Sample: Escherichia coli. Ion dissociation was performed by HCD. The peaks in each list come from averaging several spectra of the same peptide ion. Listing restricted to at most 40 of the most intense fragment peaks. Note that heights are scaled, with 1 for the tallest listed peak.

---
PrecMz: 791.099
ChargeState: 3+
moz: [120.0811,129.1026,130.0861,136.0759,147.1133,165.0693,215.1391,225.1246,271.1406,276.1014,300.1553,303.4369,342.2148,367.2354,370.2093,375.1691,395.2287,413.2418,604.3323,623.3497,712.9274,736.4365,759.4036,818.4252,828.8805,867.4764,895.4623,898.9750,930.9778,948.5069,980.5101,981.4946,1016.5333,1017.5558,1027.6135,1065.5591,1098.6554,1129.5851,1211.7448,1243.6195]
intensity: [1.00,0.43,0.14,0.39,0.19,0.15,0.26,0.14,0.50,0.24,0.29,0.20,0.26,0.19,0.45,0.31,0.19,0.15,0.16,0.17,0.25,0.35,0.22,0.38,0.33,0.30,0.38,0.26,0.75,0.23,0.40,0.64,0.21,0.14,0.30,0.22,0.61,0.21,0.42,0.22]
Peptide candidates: {"DNREIINIAELNAELKTTVSK": "60%"}
Peak annotations: y1-H2O (129.1026) | y1-NH3 (130.0861) | y1 (147.1133)